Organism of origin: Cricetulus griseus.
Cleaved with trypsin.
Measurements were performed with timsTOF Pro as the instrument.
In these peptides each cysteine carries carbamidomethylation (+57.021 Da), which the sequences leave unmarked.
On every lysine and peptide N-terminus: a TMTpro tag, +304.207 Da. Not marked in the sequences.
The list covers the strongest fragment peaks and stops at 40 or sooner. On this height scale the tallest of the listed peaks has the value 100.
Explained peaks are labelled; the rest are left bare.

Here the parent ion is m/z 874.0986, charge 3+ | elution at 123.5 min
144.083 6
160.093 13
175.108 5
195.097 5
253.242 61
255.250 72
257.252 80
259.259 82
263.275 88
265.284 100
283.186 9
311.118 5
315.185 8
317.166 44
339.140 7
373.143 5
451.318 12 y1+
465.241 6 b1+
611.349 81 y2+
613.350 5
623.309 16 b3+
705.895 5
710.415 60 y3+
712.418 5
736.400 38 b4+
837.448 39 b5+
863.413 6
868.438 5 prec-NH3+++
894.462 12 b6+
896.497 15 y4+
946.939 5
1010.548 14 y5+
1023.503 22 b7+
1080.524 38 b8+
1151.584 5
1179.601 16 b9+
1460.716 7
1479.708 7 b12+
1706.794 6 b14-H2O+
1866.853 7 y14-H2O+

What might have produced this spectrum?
{"CSALTGEGVQDGMNWVCK": 0.99}

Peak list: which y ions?
y1, y2, y3, y4 and y5.

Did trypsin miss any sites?
Zero missed sites.